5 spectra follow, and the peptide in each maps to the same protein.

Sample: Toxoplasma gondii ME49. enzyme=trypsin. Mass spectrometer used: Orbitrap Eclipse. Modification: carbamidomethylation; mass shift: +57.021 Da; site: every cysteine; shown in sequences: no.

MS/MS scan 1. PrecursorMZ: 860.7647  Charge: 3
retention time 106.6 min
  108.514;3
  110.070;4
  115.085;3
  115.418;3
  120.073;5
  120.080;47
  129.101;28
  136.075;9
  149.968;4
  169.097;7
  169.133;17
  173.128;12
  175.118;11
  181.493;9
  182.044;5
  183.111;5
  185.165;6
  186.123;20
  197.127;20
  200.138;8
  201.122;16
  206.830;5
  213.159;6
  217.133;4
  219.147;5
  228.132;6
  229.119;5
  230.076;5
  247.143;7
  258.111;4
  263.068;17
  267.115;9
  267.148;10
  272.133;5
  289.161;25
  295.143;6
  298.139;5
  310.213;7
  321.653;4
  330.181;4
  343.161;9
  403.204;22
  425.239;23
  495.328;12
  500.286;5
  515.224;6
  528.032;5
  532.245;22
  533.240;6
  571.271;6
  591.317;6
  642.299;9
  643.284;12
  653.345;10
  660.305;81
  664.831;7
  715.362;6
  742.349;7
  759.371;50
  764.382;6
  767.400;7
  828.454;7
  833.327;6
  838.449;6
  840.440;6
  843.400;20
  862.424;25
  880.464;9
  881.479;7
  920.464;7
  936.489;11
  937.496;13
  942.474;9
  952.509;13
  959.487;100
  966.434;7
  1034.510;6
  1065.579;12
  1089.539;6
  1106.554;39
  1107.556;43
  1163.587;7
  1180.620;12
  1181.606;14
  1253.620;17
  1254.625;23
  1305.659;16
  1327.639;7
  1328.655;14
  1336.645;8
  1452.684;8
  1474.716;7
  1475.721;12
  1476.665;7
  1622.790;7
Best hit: GKPVIDLDNIDM(ox)FFVTVQENNR
Confidence: confident
Peak labels: 120.080 imm. F | 169.097 b2-NH3 | 169.133 int(PV-CO) | 173.128 int(VT-CO) | 175.118 y1 | 183.111 b4-NH3²⁺ | 185.165 int(VI-CO) | 186.123 b2 | 197.127 int(PV) | 200.138 int(NI-CO) | 201.122 int(VT) | 213.159 int(VI) | 219.147 int(FV-CO) | 228.132 int(NI) | 229.119 int(ID) | 230.076 int(DN) | 247.143 int(FV) | 258.111 y4-NH3²⁺ | 263.068 int(DM(ox)) | 267.148 int(FF-CO) | 272.133 y2-NH3 | 289.161 y2 | 295.143 int(FF) | 310.213 int(PVI) | 321.653 y5-H2O²⁺ | 343.161 int(LDN) | 403.204 y3 | 425.239 int(PVID) | 495.328 b5 | 515.224 y4-NH3 | 532.245 y4 | 642.299 y5-H2O | 643.284 y5-NH3 | 653.345 int(PVIDLD) | 660.305 y5 | 742.349 y6-NH3 | 759.371 y6 | 843.400 y7-NH3 | 952.509 b9 | 959.487 y8 | 1065.579 b10 | 1089.539 b19²⁺ | 1106.554 y9 | 1107.556 y9 13C | 1163.587 b11-NH3 | 1180.620 b11 | 1253.620 y10 | 1254.625 y10 13C | 1327.639 b12 | 1474.716 b13 | 1475.721 b13 13C

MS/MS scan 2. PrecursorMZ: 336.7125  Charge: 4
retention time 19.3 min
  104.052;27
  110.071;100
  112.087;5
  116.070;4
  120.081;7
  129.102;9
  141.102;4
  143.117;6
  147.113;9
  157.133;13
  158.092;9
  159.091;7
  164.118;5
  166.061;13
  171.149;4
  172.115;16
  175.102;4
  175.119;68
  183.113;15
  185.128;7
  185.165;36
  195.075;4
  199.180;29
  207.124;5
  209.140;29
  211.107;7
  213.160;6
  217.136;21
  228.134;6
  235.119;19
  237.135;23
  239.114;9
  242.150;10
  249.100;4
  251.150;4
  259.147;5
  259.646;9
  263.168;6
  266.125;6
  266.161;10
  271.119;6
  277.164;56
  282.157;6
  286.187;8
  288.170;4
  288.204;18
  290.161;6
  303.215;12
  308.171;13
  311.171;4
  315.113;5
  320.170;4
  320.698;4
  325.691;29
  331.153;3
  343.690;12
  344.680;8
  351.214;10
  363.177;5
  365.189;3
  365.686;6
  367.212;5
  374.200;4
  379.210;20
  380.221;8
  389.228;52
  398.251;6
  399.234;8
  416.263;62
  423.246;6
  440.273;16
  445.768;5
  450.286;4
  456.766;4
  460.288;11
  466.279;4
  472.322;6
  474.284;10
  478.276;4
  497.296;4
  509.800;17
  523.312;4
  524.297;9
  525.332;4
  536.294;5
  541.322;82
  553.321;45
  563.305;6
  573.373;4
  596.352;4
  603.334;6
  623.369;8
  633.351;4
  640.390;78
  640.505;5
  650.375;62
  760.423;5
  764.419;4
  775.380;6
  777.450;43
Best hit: VLIAGIHVTHKR
Confidence: confident
Peak labels: 110.071 imm. H | 112.087 imm. R-NH3 | 157.133 int(IA-CO) | 158.092 y1-NH3 | 175.119 y1 | 185.128 int(IA) | 185.165 a2 | 209.140 int(HV-CO) | 213.160 b2 | 237.135 int(HV) | 239.114 int(TH) | 242.150 int(IAG) | 251.150 int(IH) | 266.161 int(HK) | 286.187 y2-NH3 | 303.215 y2 | 308.171 int(GIH) | 320.698 y5²⁺ | 367.212 int(THK) | 379.210 int(AGIH) | 380.221 y6-H2O²⁺ | 389.228 y6²⁺ | 423.246 y3-NH3 | 440.273 y3 | 445.768 y7²⁺ | 466.279 int(VTHK) | 474.284 y8²⁺ | 509.800 y9²⁺ | 523.312 y4-H2O | 524.297 y4-NH3 | 541.322 y4 | 623.369 y5-NH3 | 640.390 y5 | 760.423 y6-NH3 | 777.450 y6
Probable co-eluting peptide: MLNPHQLR [z=3] - 288.204 y2 | 416.263 y3 | 553.321 y4 | 650.375 y5 | 764.419 y6

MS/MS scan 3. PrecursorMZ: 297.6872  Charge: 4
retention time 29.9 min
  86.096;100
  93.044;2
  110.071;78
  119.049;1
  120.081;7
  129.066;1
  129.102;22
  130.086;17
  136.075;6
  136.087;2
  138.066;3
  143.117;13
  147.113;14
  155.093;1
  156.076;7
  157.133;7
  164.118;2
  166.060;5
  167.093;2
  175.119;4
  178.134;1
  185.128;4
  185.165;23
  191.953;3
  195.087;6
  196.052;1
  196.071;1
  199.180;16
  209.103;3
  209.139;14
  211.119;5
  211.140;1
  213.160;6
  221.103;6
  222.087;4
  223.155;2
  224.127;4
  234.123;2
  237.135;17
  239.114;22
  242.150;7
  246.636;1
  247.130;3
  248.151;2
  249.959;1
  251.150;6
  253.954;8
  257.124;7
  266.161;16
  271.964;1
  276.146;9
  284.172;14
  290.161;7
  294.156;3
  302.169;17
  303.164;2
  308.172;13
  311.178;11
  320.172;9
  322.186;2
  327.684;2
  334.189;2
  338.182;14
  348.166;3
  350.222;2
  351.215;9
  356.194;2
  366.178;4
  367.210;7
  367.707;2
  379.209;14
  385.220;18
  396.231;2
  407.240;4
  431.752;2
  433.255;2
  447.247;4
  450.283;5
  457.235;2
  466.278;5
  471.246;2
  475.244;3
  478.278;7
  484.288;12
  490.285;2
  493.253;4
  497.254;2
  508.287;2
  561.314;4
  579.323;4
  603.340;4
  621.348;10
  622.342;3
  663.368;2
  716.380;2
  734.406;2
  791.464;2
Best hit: VLIAGIHVTHK
Confidence: confident
Peak labels: 86.096 imm. L/I | 110.071 imm. H | 129.066 int(AG) | 129.102 y1-H2O | 130.086 y1-NH3 | 147.113 y1 | 157.133 int(IA-CO) | 185.128 int(IA) | 185.165 a2 | 209.139 int(HV-CO) | 211.119 int(TH-CO) | 213.160 b2 | 221.103 int(TH-H2O) | 223.155 int(IH-CO) | 237.135 int(HV) | 239.114 int(TH) | 242.150 int(IAG) | 251.150 int(IH) | 266.161 y2-H2O | 284.172 y2 | 302.169 y5-H2O²⁺ | 308.172 int(GIH) | 311.178 y5²⁺ | 320.172 int(HVT-H2O) | 338.182 int(HVT) | 350.222 int(IHV) | 367.210 y3-H2O | 379.209 int(AGIH) | 385.220 y3 | 396.231 y7²⁺ | 407.240 int(GIHV) | 431.752 y8²⁺ | 466.278 y4-H2O | 475.244 int(HVTH) | 484.288 y4 | 603.340 y5-H2O | 621.348 y5

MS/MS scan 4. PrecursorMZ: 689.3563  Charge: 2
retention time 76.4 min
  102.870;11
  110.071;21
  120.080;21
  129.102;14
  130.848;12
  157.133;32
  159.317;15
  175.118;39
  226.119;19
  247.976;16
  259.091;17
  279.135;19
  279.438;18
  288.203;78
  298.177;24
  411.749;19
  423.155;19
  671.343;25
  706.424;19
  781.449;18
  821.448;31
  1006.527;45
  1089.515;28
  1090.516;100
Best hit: EELGQDFTVALR
Confidence: confident
Peak labels: 120.080 imm. F | 175.118 y1 | 259.091 b2 | 288.203 y2 | 706.424 y6 | 821.448 y7 | 1006.527 y9

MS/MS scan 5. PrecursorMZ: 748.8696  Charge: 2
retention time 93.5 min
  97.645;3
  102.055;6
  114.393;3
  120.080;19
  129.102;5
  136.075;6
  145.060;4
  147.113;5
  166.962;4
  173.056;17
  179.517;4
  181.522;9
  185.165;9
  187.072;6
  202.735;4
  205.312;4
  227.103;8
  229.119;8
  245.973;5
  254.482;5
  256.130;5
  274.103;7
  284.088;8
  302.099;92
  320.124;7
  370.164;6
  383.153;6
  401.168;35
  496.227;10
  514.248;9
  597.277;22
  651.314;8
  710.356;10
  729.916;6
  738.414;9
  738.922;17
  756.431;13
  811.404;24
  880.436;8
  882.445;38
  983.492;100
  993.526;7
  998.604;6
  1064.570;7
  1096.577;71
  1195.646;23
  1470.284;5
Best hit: DGEVITATITSMMK
Confidence: confident
Peak labels: 102.055 imm. E | 129.102 y1-H2O | 145.060 a2 | 147.113 y1 | 173.056 b2 | 187.072 int(GE) | 229.119 int(EV) | 274.103 a3 | 284.088 b3-H2O | 302.099 b3 | 383.153 b4-H2O | 401.168 b4 | 496.227 y4 | 514.248 b5 | 597.277 y5 | 710.356 y6 | 811.404 y7 | 882.445 y8 | 983.492 y9 | 1096.577 y10 | 1195.646 y11

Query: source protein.
Inositol polyphosphate-related phosphatase domain-containing protein (TGME49_202200, S8GNW3).

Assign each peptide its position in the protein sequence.
GKPVIDLDNIDMFFVTVQENNR (436-457), VLIAGIHVTHK (553-563), VLIAGIHVTHKR (553-564), EELGQDFTVALR (675-686), DGEVITATITSMMK (714-727).

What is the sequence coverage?
60 of 793 residues covered (8%).